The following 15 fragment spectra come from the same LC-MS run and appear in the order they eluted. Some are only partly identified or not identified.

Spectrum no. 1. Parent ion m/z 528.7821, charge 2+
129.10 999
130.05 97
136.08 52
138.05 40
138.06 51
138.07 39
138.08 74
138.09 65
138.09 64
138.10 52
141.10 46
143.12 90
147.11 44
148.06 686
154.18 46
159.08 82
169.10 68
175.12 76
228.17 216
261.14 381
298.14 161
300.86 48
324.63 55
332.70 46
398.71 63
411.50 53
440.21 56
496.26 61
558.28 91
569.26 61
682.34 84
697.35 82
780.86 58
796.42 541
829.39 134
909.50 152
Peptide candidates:
* VKPSSPAELE: likely
Matched peaks:
130.05  y1-H2O+
141.10  internal-PA-CO
148.06  y1+
169.10  internal-PA
228.17  b2+
261.14  y2+
298.14  internal-PAE
398.71  b8++
440.21  internal-PSSPA
558.28  y5+
569.26  internal-PSSPAE
796.42  b8+
829.39  y8+
909.50  b9+

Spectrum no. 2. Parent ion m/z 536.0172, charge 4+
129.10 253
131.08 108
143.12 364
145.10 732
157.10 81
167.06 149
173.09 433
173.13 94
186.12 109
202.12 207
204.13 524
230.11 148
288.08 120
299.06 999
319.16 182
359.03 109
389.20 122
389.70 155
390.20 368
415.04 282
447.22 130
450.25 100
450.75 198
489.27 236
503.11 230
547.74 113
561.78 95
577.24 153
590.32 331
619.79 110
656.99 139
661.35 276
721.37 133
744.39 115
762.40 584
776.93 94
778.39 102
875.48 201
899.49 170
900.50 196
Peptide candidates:
* TADGDEGGKH(cam)QLITATVADGK: toss-up
* (cam)-TADGDEGGKHQLITATVADGK: long shot
Localization is not certain.
Matched peaks for the first candidate:
129.10  y1-H2O+
145.10  a2+
173.09  b2+
186.12  y2-H2O+
204.13  y2+
288.08  internal-DGD
319.16  y3+
390.20  y4+
489.27  y5+
577.24  b11++
590.32  y6+
656.99  y19+++
661.35  y7+
744.39  y8-H2O+
762.40  y8+
776.93  y15++
875.48  y9+

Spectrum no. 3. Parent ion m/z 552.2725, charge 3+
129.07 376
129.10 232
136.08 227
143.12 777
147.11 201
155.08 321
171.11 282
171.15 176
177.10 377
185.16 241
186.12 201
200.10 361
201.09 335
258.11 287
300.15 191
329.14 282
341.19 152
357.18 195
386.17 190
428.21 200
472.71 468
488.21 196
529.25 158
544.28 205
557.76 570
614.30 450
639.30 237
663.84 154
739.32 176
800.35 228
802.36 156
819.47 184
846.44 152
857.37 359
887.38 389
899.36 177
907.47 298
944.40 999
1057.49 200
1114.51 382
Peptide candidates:
* AGAEVIGISGDDAASH(cam)K: very likely
Share of listed intensity explained: 67%
Species: Triticum aestivum
Order not shown by the fragments: A1-G2, D11-S15
Matched peaks:
129.07  b2+
129.10  y1-H2O+
143.12  internal-IG-CO
147.11  y1+
171.11  internal-IG
200.10  b3+
201.09  internal-AE
258.11  internal-GAE
300.15  internal-AEV
329.14  b4+
341.19  y2+
357.18  internal-GAEV
428.21  b5+
472.71  y9++
529.25  y10++
557.76  y11++
614.30  y12++
663.84  y13++
800.35  y7+
857.37  y8+
944.40  y9+
1057.49  y10+
1114.51  y11+

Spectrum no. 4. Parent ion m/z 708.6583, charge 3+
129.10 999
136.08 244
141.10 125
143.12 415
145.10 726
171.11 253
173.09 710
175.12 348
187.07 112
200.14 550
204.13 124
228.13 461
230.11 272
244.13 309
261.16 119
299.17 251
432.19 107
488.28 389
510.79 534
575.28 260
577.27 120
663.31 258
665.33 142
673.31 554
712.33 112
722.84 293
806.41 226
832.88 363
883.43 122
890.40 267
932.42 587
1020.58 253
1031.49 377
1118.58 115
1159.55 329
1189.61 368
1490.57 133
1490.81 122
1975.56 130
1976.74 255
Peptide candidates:
* TAATDGYDAVQVGYHGVRED: near certain
Share of listed intensity explained: 40%
Order not shown by the fragments: T1-A2, G6-Y7, A9-V10, G13-Y14, G16-D20
Matched peaks:
136.08  Y immonium
145.10  a2+
173.09  b2+
244.13  b3+
299.17  internal-AVQ
575.28  y5+
665.33  y12++
712.33  y6+
722.84  y13++
832.88  y15++
890.40  y16++
932.42  y8+
1031.49  y9+
1159.55  y10+

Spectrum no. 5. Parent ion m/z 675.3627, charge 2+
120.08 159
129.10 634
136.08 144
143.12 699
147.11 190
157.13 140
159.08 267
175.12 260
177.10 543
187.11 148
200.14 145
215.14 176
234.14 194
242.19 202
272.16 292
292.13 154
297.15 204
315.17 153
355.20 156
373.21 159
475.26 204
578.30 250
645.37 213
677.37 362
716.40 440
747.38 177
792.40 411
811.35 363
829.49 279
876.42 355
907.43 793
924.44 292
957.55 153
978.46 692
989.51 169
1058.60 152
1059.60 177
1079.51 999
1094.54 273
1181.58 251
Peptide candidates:
* (cam)-FSTQLAAVGATAR: toss-up
Matched peaks:
120.08  F immonium
175.12  y1+
177.10  a1+
292.13  b2+
475.26  y5+
645.37  y7+
716.40  y8+
829.49  y9+
957.55  y10+
1058.60  y11+
1059.60  y11+ 13C

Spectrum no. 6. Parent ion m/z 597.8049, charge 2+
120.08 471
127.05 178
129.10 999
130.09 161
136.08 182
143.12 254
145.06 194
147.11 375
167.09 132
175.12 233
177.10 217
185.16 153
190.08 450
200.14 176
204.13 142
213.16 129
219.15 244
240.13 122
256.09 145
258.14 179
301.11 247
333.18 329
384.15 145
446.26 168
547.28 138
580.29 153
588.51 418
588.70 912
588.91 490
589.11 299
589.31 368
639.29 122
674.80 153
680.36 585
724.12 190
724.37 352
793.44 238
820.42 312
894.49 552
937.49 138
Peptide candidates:
* GADGTLKFEEK: very likely
Share of listed intensity explained: 35%
Order not shown by the fragments: G1-G4, K7-E10
Matched peaks:
120.08  F immonium
129.10  y1-H2O+
130.09  y1-NH3+
147.11  y1+
258.14  y2-H2O+
301.11  b4+
384.15  b5-H2O+
680.36  y5+
793.44  y6+
894.49  y7+

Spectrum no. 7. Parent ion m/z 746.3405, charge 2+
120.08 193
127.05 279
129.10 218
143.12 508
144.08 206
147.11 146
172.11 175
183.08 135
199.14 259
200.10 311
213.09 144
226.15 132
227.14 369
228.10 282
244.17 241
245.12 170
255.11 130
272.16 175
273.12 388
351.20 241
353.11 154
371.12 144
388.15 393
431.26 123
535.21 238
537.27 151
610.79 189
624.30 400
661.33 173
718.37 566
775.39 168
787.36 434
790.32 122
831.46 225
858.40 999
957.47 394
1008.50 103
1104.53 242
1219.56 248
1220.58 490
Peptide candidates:
* (cam)-NTDFVAYSGEGFK: likely
Matched peaks:
120.08  F immonium
129.10  y1-H2O+
144.08  a1+
147.11  y1+
245.12  a2+
255.11  b2-H2O+
273.12  b2+
351.20  y3+
371.12  b3-NH3+
388.15  b3+
535.21  b4+
537.27  y5+
624.30  y6+
787.36  y7+
858.40  y8+
957.47  y9+
1104.53  y10+
1219.56  y11+

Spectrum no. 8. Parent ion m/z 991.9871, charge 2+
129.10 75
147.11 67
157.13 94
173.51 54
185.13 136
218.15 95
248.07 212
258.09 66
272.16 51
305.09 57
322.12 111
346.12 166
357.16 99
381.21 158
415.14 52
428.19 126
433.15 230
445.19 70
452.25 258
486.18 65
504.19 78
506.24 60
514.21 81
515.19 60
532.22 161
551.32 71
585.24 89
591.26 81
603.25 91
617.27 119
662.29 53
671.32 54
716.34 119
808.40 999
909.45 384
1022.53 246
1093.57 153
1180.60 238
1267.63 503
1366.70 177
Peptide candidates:
* AISC(cam)GQVSSALTPC(cam)VAYAK: near certain
Share of listed intensity explained: 84%
Species: Triticum aestivum
Order not shown by the fragments: A1-I2, C4-Q6, P13-C14
Matched peaks:
129.10  y1-H2O+
147.11  y1+
157.13  a2+
185.13  b2+
218.15  y2+
248.07  internal-SC(cam)
258.09  internal-PC(cam)
272.16  b3+
305.09  internal-SC(cam)G
346.12  internal-C(cam)GQ
357.16  internal-PC(cam)V
381.21  y3+
428.19  internal-PC(cam)VA
433.15  internal-SC(cam)GQ
445.19  internal-C(cam)GQV
452.25  y4+
551.32  y5+
591.26  internal-PC(cam)VAY
617.27  b6+
662.29  internal-PC(cam)VAYA
716.34  b7+
808.40  y7+
909.45  y8+
1022.53  y9+
1093.57  y10+
1180.60  y11+
1267.63  y12+
1366.70  y13+

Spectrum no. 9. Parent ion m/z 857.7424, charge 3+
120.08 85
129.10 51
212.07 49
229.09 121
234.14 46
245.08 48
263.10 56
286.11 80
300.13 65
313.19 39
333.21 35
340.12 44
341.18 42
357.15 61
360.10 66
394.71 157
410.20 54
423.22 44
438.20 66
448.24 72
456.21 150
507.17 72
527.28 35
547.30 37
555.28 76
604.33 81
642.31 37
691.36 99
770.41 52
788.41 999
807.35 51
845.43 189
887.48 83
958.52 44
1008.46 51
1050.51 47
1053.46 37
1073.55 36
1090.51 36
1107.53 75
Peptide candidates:
* NNAGFPH(cam)NVVFDEDAVPSGVDVSK: toss-up
Matched peaks:
120.08  F immonium
129.10  y1-H2O+
212.07  b2-NH3+
229.09  b2+
234.14  y2+
245.08  internal-DE
263.10  internal-FD
300.13  b3+
313.19  internal-NVV
333.21  y3+
340.12  b4-NH3+
341.18  internal-VPSG
357.15  b4+
360.10  internal-DED
394.71  y8++
448.24  y4+
456.21  internal-PSGVD
507.17  internal-FDED
555.28  internal-PSGVDV
604.33  y6+
691.36  y7+
770.41  y8-H2O+
788.41  y8+
807.35  b14++
887.48  y9+
958.52  y10+
1008.46  b9+
1073.55  y11+
1090.51  b10-NH3+
1107.53  b10+

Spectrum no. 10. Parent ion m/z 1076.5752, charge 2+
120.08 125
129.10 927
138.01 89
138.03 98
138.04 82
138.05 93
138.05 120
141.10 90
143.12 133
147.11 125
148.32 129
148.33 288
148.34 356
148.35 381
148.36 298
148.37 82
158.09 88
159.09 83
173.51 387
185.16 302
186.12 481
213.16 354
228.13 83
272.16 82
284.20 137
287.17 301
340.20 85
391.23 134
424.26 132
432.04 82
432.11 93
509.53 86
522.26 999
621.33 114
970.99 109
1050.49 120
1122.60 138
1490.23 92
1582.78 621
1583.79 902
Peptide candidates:
* LVATGKPESFSGPFLVPSYR: very likely
Share of listed intensity explained: 46%
Order not shown by the fragments: L1-V2, T4-K6, P7-F10, S11-L15, P17-R20
Matched peaks:
120.08  F immonium
158.09  y1-NH3+
185.16  a2+
213.16  b2+
272.16  internal-VAT
284.20  b3+
287.17  internal-TGK
424.26  b5-H2O+
522.26  y4+
621.33  y5+
1122.60  y10+
1582.78  y14+
1583.79  y14+ 13C

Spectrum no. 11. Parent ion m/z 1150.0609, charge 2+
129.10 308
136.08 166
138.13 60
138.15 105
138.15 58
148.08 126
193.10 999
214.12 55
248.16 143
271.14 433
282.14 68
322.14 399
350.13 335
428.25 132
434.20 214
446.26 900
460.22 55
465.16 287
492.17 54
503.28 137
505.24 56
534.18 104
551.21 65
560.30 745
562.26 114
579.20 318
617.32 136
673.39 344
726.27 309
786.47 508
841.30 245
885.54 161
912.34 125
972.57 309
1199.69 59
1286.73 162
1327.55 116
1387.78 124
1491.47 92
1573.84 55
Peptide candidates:
* (cam)-YEDNFDATSNLSVIINPTTK: likely
Matched peaks:
129.10  y1-H2O+
136.08  Y immonium
193.10  a1+
248.16  y2+
322.14  a2+
350.13  b2+
428.25  y4-H2O+
446.26  y4+
465.16  b3+
492.17  internal-DNFD
551.21  a4+
560.30  y5+
579.20  b4+
673.39  y6+
726.27  b5+
786.47  y7+
841.30  b6+
885.54  y8+
912.34  b7+
972.57  y9+
1199.69  y11+
1286.73  y12+
1327.55  b11+
1387.78  y13+
1573.84  y15+

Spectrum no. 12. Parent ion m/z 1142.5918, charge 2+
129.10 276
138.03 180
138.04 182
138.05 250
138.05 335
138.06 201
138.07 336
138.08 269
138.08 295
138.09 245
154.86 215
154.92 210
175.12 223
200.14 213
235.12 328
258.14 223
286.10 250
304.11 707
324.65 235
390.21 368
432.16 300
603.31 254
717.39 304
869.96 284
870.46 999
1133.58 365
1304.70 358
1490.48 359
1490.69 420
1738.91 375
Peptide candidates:
* SSELQPHTVNFLNVVIDNTR via the M+1 peak: very likely
Share of listed intensity explained: 44%
Order not shown by the fragments: S1-E3, L4-Q5, P6-V9, N10-V14, V15-D17, N18-T19
Matched peaks:
175.12  y1+
286.10  b3-H2O+
304.11  b3+
390.21  y3+
717.39  y6+
869.96  y15++
870.46  y15++ 13C
1133.58  parent-NH3++
1304.70  y11+
1738.91  y15+

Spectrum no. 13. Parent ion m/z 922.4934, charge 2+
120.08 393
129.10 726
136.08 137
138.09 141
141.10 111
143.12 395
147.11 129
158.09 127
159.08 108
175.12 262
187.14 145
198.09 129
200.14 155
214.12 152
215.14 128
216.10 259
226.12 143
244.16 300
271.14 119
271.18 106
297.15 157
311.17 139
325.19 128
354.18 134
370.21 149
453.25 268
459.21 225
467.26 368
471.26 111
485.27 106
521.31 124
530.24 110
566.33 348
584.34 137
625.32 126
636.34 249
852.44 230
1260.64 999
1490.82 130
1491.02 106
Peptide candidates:
* VGVNTIPGIEEVNIFKD: very likely
Share of listed intensity explained: 43%
Order not shown by the fragments: V1-N4, P7-V12, N13-D17
Matched peaks:
120.08  F immonium
129.10  a2+
271.14  internal-GVN
370.21  b4+
453.25  b5-H2O+
471.26  b5+
566.33  b6-H2O+
584.34  b6+
625.32  internal-PGIEEV
636.34  y5+
1260.64  y11+

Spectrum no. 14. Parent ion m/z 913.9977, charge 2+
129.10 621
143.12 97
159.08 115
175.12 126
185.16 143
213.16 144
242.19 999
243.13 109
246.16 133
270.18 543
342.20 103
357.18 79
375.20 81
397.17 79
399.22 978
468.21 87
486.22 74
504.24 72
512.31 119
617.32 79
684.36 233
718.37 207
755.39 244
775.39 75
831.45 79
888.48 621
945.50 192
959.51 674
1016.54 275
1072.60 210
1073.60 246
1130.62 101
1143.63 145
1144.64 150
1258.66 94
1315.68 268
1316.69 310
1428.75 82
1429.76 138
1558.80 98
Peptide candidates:
* (cam)-VLELGDAIAGLTLEEAR: likely
Matched peaks:
129.10  a1+
175.12  y1+
242.19  a2+
243.13  internal-LE
246.16  y2+
270.18  b2+
357.18  internal-LGDA
375.20  y3+
399.22  b3+
504.24  y4+
512.31  b4+
617.32  y5+
684.36  b6+
718.37  y6+
755.39  b7+
831.45  y7+
888.48  y8+
959.51  y9+
1072.60  y10+
1073.60  y10+ 13C
1143.63  y11+
1144.64  y11+ 13C
1258.66  y12+
1315.68  y13+
1316.69  y13+ 13C
1428.75  y14+
1429.76  y14+ 13C

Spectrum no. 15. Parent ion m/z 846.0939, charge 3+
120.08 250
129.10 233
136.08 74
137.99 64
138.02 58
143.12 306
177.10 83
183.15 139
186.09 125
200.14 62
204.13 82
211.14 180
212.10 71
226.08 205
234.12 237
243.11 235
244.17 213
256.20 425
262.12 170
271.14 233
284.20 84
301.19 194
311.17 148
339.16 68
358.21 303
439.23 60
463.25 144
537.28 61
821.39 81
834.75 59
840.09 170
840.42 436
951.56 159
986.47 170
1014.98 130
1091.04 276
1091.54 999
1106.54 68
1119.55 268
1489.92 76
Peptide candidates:
* (cam)-QGIPLITDRFDSLEQLDEFSR: long shot
Matched peaks:
120.08  F immonium
186.09  b1+
226.08  b2-NH3+
243.11  b2+
339.16  b3-NH3+
821.39  y13++
840.09  parent-H2O+++
840.42  parent-NH3+++
1091.04  y18++

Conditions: The sample comes from Triticum aestivum. The peptides result from digestion with trypsin. The instrument was Orbitrap Fusion.